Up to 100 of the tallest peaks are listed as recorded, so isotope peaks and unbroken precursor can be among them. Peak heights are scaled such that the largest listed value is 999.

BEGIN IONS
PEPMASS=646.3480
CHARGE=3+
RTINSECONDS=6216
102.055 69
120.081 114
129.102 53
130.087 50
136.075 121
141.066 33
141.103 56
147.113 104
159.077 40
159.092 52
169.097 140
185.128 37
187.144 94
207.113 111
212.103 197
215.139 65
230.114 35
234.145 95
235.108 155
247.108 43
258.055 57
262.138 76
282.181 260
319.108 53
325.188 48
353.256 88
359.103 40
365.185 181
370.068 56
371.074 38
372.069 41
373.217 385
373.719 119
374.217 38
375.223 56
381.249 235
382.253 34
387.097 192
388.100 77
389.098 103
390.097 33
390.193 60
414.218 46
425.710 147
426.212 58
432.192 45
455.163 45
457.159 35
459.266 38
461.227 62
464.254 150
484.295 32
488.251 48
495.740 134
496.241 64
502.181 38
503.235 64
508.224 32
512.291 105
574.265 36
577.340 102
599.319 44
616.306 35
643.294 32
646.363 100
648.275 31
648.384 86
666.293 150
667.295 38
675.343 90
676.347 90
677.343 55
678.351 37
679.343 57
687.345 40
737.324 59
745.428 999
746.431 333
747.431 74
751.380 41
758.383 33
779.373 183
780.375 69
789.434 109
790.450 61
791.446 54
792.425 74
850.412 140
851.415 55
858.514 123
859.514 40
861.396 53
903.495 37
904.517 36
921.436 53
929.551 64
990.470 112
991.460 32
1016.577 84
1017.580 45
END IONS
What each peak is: 147.113 y1 +K | 234.145 y2 +S | 365.185 y3 +M | 464.254 y4 +V | 577.340 y5 +L | 648.384 y6 +A | 745.428 y7 +P | 373.217 y7++ | 858.514 y8 +L | 929.551 y9 +A | 1016.577 y10 +S | 235.108 b2 +YA | 508.224 b4 +IC(cam) | 666.293 b6 +SA | 779.373 b7 +L | 850.412 b8 +A | 921.436 b9 +A | 129.102 y1-H2O | 130.087 y1-NH3 | 648.275 b6-H2O | 990.470 b10-H2O | 207.113 a2 | 751.380 a7 | 141.066 internal SA-H2O | 141.103 internal PA-CO | 159.077 internal SA | 169.097 internal PA | 185.128 internal AI | 212.103 internal AAS-H2O | 230.114 internal AAS | 282.181 internal ALP | 319.108 internal C(cam)SA | 381.249 internal PALV | 432.192 internal AIC(cam)S | 512.291 internal PALVM | 599.319 internal PALVMS | 136.075 imm(Y) | 373.719 y7++ 13C | 374.217 y7++ 13C2 | 382.253 internal PALV 13C | 667.295 b6 13C | 746.431 y7 13C | 747.431 y7 13C2 | 780.375 b7 13C | 851.415 b8 13C | 859.514 y8 13C | 1017.580 y10 13C
Sequences that fit:
- YAIC(cam)SALAASALPALVMSK (0.99)
Modified residues: carbamidomethylation on C4 | Elemental formula: C86H145N21O25S2 | Error: +3.1 ppm | Backbone bonds with an ion: 15 of 18 | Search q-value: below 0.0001 | Measured neutral mass: 1936.022 Da | Order not fixed by the main ion series: Y1-A2, I3-C4, S5-A6

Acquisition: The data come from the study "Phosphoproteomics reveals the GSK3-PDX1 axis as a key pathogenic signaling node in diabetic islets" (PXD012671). The study covers Homo sapiens and Mus musculus. Sample details: material: pancreatic islets. Digestion protease: trypsin. Mass spectrometer Q Exactive, fragmentation HCD.